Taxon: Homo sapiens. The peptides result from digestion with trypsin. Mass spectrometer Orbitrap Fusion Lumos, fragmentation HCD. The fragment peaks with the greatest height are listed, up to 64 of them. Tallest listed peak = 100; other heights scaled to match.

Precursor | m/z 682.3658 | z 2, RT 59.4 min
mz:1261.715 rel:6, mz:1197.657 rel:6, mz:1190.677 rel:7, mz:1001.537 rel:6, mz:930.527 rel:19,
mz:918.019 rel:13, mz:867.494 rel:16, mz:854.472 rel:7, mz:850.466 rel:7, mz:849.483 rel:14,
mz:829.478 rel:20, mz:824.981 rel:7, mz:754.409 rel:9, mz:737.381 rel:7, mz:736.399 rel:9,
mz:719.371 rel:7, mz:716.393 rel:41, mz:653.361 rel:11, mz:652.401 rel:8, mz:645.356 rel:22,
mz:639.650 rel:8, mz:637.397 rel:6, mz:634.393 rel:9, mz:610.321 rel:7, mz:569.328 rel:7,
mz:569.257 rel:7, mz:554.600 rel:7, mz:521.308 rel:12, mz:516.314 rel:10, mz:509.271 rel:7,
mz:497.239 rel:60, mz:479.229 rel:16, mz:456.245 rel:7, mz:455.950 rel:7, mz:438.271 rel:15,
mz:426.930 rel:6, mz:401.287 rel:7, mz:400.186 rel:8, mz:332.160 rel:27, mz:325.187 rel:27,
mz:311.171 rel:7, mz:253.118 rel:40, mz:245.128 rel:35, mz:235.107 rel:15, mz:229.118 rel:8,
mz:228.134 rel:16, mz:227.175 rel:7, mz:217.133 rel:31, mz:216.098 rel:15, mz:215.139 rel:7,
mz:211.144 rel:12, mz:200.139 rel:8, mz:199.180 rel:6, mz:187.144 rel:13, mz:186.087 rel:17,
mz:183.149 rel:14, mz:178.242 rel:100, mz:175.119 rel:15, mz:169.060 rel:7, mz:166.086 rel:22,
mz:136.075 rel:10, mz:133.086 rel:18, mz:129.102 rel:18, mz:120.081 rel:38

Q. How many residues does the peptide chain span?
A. Residues: 12.

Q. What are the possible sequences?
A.
- TNPLNITLPFSF (0.99)

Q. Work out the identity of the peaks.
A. 120.08 (immonium F), 166.09 (y_1), 216.10 (b_2), 235.11 (y_2-H2O), 253.12 (y_2), 325.19 (internal NPL), 332.16 (internal PFS), 400.19 (y_3), 438.27 (internal PLNI), 479.23 (y_4-H2O), 497.24 (y_4), 610.32 (y_5), 652.40 (internal PLNITL), 653.36 (b_6), 736.40 (b_7-H2O), 737.38 (b_7-NH3), 754.41 (b_7), 849.48 (b_8-H2O), 850.47 (b_8-NH3), 867.49 (b_8)

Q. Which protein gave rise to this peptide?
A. Heat shock 70 kDa protein 12A (HSPA12A, O43301), residues 398 to 409.

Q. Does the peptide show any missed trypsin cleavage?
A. There are none.

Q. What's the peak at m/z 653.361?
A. Identity of m/z 653.361: b_6 - the first 6 residues (TNPLNI), charge 1+.